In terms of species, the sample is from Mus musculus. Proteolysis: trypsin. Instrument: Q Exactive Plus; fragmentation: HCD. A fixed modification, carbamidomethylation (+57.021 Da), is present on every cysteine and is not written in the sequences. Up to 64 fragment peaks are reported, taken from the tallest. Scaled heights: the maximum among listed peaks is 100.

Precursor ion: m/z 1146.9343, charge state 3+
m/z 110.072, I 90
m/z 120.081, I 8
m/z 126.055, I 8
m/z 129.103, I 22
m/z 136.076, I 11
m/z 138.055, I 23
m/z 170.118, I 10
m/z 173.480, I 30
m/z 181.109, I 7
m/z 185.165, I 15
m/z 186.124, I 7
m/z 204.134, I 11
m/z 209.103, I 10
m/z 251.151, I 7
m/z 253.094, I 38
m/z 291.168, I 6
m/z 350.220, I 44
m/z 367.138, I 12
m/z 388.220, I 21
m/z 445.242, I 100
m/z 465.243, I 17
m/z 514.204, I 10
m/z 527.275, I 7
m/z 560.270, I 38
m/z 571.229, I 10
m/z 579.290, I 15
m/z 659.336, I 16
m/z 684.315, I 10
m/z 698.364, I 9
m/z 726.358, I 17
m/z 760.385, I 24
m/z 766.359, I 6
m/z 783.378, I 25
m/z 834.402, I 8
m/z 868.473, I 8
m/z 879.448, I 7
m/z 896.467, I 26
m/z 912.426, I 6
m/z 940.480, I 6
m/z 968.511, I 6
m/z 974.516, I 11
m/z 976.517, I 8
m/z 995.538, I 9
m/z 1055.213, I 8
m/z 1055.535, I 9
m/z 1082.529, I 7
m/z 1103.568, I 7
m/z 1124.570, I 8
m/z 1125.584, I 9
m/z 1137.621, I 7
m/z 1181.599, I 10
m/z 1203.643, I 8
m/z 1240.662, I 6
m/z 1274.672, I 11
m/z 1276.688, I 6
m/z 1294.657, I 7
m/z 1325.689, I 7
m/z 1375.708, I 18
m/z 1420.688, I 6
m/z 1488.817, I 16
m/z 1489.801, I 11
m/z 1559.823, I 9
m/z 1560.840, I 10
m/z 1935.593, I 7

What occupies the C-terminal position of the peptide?
Residue: lysine (K).

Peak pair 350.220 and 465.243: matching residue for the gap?
The gap is 115.023, which matches aspartate (D), residue mass 115.027.

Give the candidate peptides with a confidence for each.
VIHDNFGIVEGLM[Oxidation]TTVHAITATQK[hydroxyisobutyryl]TVDGPSGK [strong]

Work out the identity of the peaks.
445.242,y5+
110.072,Imm-H
350.220,b3+
253.094,internal HD
560.270,y6+
896.467,b8+
783.378,b7+
760.385,y8+
129.103,y1-H2O+
388.220,y4+
1375.708,y13+
465.243,b4+
726.358,b6+
1488.817,y14+
659.336,y7+
185.165,a2+
579.290,b5+
367.138,internal HDN
204.134,y2+
974.516,y9+
1274.672,y12+
514.204,internal HDNF
1181.599,b11+
209.103,internal HA
698.364,a6+
995.538,b9+
1559.823,y15+
868.473,a8+
1203.643,y11+
1124.570,b10+
120.081,Imm-F
251.151,internal IH
186.124,y2-H2O+
181.109,internal HA-CO
879.448,b8-NH3+
766.359,b7-NH3+
940.480,b17++
291.168,y3+
1276.688,b12-H2O+